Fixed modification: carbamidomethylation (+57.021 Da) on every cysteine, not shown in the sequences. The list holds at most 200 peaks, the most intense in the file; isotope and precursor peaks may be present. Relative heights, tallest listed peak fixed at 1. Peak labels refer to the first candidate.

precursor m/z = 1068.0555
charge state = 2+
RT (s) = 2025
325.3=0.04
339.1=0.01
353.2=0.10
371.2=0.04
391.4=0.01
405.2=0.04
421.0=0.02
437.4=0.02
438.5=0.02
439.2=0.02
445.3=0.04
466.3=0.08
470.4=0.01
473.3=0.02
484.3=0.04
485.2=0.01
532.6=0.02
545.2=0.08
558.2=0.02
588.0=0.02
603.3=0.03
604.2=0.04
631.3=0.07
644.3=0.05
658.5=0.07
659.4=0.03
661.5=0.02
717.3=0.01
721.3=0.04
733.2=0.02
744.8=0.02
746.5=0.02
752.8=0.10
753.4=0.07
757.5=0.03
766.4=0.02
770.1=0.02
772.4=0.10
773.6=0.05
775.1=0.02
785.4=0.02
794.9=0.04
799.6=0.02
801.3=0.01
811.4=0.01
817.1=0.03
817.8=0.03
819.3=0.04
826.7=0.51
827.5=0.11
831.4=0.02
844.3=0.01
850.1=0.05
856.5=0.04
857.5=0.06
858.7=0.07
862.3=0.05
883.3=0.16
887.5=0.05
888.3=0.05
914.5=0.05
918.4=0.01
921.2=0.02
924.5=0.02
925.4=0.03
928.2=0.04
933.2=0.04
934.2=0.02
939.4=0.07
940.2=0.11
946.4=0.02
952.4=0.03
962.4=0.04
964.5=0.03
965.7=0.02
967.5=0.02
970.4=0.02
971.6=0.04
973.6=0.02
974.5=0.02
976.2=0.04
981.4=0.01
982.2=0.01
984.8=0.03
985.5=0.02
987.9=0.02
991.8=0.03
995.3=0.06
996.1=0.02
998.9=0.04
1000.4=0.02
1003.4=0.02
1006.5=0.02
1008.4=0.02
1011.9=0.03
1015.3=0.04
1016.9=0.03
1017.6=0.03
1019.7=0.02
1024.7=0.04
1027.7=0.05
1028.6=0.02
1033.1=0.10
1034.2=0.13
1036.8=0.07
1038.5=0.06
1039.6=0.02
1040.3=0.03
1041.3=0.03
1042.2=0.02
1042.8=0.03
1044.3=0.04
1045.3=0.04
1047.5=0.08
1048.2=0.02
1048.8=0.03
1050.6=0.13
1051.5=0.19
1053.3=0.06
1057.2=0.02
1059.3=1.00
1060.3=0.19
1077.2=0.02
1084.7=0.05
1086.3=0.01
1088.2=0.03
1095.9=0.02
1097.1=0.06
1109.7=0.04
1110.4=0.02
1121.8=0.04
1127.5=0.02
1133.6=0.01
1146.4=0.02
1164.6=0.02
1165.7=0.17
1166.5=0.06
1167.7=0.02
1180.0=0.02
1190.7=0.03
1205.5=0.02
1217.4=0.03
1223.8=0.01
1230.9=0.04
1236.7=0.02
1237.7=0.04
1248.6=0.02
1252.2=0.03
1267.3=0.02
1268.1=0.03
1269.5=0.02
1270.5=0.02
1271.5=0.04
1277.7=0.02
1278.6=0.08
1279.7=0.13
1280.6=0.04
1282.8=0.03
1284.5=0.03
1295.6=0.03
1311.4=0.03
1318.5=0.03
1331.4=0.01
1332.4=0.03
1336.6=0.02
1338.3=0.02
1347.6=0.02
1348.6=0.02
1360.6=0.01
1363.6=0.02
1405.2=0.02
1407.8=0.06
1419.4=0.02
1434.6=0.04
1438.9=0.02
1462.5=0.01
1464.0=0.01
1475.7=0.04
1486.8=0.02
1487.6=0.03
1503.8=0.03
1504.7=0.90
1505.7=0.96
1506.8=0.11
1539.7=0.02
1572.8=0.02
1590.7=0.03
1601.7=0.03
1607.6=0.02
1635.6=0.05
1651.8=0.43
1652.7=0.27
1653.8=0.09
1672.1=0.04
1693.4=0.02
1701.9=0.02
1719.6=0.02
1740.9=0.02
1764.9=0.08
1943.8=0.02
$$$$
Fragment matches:
- 353.2: b3-H2O
- 371.2: b3
- 466.3: b4-H2O
- 484.3: b4
- 485.2: b4 isotope
- 545.2: y4
- 603.3: a5
- 631.3: b5
- 644.3: y5
- 752.8: y12(2+)
- 772.4: y6
- 773.6: y6 isotope
- 826.7: y13(2+)
- 857.5: b7
- 883.3: y14(2+)
- 887.5: y7
- 970.4: b8
- 1050.6: y8
- 1059.3: p-H2O(2+)
- 1165.7: y9
- 1166.5: y9 isotope
- 1278.6: y10
- 1363.6: b11
- 1486.8: y12-H2O
- 1504.7: y12
- 1505.7: y12 isotope
- 1572.8: b13-H2O
- 1590.7: b13
- 1651.8: y13
- 1652.7: y13 isotope
- 1764.9: y14
Peptide candidates:
#1 EQLIFPEIDYDKVEQIR [0.99]
Elemental formula: C97H151N23O31; Calculated mass: 2134.0946 Da; Precursor error: +0.8 ppm; Share of listed intensity explained: 50%; Bond coverage: 10 of 16; Source protein: Large ribosomal subunit protein uL5 (rplE, A0AAC9QTC4); Position in protein: 134-150; Residues whose order the peaks leave open: E1-L3, P6-E7, E14-R17

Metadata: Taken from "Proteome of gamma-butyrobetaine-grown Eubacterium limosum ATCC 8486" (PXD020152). Organism of origin: Eubacterium limosum. Sample conditions: strain: ATCC 8486; genome: CP019962.1; material: cells; treatment: gamma-butyrobetaine as growth substrate; dose: 50 mM; medium: defined anaerobic low salt medium. Enzyme: trypsin. The peptides were measured on Orbitrap Fusion. Fragment m/z values are accurate only to about 0.5.